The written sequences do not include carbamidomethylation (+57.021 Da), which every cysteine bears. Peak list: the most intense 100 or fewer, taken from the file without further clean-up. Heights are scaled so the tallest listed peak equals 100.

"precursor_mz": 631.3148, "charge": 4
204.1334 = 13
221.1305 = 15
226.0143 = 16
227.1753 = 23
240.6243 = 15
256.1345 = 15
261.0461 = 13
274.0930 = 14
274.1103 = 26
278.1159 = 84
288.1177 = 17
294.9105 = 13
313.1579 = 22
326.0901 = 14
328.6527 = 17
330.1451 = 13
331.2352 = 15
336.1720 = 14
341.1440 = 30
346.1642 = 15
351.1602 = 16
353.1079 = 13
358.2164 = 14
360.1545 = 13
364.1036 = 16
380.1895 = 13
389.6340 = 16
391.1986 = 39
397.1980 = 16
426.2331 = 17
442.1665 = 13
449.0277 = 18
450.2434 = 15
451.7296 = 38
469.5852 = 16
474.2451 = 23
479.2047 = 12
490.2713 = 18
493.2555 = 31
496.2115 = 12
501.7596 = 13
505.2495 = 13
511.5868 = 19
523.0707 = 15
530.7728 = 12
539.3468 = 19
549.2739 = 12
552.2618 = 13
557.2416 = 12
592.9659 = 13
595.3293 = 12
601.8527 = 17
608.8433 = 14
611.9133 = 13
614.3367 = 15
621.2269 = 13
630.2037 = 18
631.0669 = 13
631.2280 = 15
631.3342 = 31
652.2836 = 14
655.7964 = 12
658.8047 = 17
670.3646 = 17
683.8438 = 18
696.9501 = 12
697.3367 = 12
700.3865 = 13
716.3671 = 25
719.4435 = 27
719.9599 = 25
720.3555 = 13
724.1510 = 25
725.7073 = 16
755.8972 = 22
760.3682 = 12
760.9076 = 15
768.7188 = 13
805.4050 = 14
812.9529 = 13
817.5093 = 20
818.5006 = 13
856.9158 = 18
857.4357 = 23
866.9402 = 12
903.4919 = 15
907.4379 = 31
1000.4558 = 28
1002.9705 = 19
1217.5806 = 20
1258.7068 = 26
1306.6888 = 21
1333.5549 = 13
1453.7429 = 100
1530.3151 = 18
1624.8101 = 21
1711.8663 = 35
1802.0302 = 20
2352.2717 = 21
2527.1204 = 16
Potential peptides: {"YNIFATTSGGGPTGQAESIMHAIAK": "90%"}
Mods: none | Molecular formula: C110H172N30O36S | Theoretical neutral mass: 2521.2271 Da | Precursor error: +1.2 ppm | Share of listed intensity explained: 17% | Cleavages seen: 8 of 24 | From protein: Small ribosomal subunit protein uS9m (MRPS9, P38120) | Taxon: Saccharomyces cerevisiae | Neutral mass: 2521.230 Da | Stretches of unproven order: Y1-N2, F4-T7, P12-I19, M20-A22, I23-K25
Identified fragments: 331.24 (y3), 670.36 (y6), 1453.74 (y14), 755.90 (y15^2), 1624.81 (y17), 1711.87 (y18), 278.12 (b2), 391.20 (b3)

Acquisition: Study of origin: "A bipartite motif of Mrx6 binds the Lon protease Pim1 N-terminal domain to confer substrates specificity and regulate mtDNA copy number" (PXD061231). The sample material stems from Saccharomyces cerevisiae. The sample: material: mitochondria. Protein cleavage by trypsin. MS used: impact II. Note that fragments of known charge are reported as if singly charged.